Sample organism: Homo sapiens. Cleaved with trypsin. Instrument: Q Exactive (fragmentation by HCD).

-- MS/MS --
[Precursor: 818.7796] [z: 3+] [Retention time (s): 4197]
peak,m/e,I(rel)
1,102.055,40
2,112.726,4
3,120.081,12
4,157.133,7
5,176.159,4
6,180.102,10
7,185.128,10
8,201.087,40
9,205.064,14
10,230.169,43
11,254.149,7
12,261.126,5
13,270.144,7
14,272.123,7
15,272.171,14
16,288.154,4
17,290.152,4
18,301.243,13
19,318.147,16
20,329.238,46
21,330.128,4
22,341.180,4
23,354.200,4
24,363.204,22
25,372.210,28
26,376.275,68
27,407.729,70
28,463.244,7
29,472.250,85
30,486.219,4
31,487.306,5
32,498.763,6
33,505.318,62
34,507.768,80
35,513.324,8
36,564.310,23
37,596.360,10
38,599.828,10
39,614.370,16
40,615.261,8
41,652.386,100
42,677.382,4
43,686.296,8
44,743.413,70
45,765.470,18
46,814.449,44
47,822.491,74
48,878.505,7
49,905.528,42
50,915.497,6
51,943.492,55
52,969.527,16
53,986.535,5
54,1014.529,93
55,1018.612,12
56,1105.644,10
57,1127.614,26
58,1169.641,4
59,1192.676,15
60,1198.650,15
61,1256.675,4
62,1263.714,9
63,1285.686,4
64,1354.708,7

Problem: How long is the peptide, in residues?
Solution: Peptide length = 19 residues.

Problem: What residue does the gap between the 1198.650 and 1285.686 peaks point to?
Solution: For a gap of 87.036, the match is serine (S), with residue mass 87.032.

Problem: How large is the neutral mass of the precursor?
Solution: Evaluating 3 × (m/z − 1.00728) gives 2453.317 Da.

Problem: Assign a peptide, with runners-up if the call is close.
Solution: [TMT6plex]-VPSTEAEALASSLM[Oxidation]GLFEK[TMT6plex]
ID confidence: 99%

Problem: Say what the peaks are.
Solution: 102.06 (immonium E); 120.08 (immonium F); 157.13 (internal AL-28); 185.13 (internal AL); 201.09 (internal EA); 205.06 (internal M[Oxidation]G); 230.17 (whole tag); 261.13 (internal LM[Oxidation]); 270.14 (internal SSL-18); 272.12 (internal AEA); 288.15 (internal SSL); 301.24 (a1); 318.15 (internal LM[Oxidation]G); 329.24 (b1); 330.13 (internal EAE); 376.28 (y1); 486.22 (internal PSTEA); 487.31 (y2-18); 505.32 (y2); 513.32 (b3); 596.36 (b4-18); 614.37 (b4); 615.26 (internal PSTEAE); 652.39 (y3); 743.41 (b5); 765.47 (y4); 814.45 (b6); 822.49 (y5); 905.53 (y6-64); 915.50 (a7); 943.49 (b7); 969.53 (y6); 986.54 (a8); 1014.53 (b8); 1018.61 (y7-64); 1105.64 (y8-64); 1127.61 (b9); 1169.64 (y8); 1192.68 (y9-64); 1198.65 (b10); 1256.68 (y9); 1263.71 (y10-64); 1285.69 (b11); 1354.71 (b12-18)

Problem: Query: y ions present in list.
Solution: y1, y2, y3, y4, y5, y6, y8 and y9.

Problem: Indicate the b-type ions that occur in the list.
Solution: b1, b3, b4, b5, b6, b7, b8, b9, b10 and b11.

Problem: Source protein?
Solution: Rab GDP dissociation inhibitor beta (GDI2, P50395), residues 119 to 137.